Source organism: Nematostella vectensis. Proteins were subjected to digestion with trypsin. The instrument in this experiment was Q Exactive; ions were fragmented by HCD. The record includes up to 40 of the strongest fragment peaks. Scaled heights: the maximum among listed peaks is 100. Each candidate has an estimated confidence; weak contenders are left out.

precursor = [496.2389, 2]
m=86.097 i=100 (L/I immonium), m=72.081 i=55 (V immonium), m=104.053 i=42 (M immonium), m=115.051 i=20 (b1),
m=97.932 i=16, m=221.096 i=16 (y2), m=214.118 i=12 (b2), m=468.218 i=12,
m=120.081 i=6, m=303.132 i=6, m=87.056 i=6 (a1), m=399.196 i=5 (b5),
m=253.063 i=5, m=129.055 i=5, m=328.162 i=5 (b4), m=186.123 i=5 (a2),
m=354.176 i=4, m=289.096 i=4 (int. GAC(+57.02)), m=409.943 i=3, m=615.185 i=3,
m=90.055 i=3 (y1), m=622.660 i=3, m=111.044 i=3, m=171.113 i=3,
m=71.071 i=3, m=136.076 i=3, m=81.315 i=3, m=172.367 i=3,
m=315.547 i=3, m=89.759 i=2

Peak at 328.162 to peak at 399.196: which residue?
The distance between the peaks is 71.034, which fits the residue mass of alanine (A), 71.037.

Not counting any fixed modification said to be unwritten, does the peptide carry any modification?
Yes; carbamylation on the N-terminus and carbamidomethylation on C6.

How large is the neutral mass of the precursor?
990.463 Da, found by subtracting 1.00728 from the m/z and multiplying the difference by 2.

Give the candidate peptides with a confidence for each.
(+43.01)-AVGGAC(+57.02)VLMA (confidence 90%)

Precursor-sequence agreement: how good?
Using the theoretical m/z of 496.2386, one obtains an error of +0.6 ppm.

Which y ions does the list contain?
y1 and y2.

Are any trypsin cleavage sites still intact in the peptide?
No, none.